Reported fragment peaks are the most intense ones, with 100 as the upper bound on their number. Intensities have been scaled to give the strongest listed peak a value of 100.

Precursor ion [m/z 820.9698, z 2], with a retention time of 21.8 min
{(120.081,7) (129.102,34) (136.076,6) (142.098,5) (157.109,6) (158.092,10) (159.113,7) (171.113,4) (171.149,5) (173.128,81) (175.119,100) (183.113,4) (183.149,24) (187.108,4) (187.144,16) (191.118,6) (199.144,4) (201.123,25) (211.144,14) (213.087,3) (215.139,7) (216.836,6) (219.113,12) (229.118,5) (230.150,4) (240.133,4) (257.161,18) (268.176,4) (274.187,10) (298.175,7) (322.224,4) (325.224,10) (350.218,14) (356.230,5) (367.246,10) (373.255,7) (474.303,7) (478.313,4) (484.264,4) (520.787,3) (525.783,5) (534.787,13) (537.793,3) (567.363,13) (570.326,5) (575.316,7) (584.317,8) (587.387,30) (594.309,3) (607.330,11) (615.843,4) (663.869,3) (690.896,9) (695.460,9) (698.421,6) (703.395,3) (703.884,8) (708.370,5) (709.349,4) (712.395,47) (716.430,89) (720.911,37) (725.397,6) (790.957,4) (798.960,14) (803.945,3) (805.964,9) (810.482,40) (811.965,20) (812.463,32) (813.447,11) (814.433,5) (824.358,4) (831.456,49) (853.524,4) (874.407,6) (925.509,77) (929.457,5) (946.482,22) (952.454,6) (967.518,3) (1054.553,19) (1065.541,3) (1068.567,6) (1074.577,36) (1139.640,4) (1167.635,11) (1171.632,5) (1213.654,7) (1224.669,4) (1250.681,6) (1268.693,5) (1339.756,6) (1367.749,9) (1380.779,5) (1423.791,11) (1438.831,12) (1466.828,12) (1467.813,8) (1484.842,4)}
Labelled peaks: 175.119 y(1), 716.430 y(6), 173.128 a(2), 925.509 b(8), 831.456 y(7), 712.395 y(12)-NH3++, 810.482 b(7), 720.911 y(12)++, 1074.577 y(9), 812.463 p-NH3++, 587.387 y(5), 201.123 b(2), 183.149 int. IP-CO, 946.482 y(8), 811.965 p-H2O++, 1054.553 b(9), 257.161 y(2)-NH3, 187.144 int. IT-CO, 211.144 int. IP, 567.363 b(5), 1466.828 b(13), 1438.831 a(13), 1167.635 b(10), 813.447 y(7)-H2O, 1423.791 y(12)-NH3, 607.330 y(10)-NH3++, 367.246 int. PIR, 158.092 y(1)-NH3, 274.187 y(2), 1367.749 b(12), 695.460 b(6), 584.317 b(10)++, 474.303 y(4), 298.175 b(3), 1213.654 y(10)-NH3, 373.255 y(3), 575.316 b(10)-H2O++, 215.139 int. IT, 725.397 b(13)-NH3++, 698.421 y(6)-H2O, 157.109 y(1)-H2O, 1339.756 a(12), 1250.681 b(11)-H2O, 356.230 y(3)-NH3, 814.433 y(7)-NH3, 1268.693 b(11), 171.149 int. VV-CO, 929.457 y(8)-NH3, 615.843 y(10)++, 183.113 b(2)-H2O, 1139.640 a(10), 199.144 int. VV, 537.793 y(9)++, 663.869 y(11)-NH3++
Best match: SIPIRKDDEITVVR (99%)
Modified residues: none
Elemental formula: C71H125N21O23
Calculated monoisotopic mass: 1639.9257 Da
Share of listed intensity explained: 78%
Backbone bonds with an ion: 12 of 13
Protein match: Ribosomal protein L24 (AA0117_g412, A0A177DU06)
Residues: 47-60
Precursor neutral mass: 1639.925 Da

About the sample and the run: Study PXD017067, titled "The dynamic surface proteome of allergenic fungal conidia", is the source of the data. Recorded for this sample: organism: Alternaria alternata; material: resting conidia. Protease: trypsin. Measured on Q Exactive.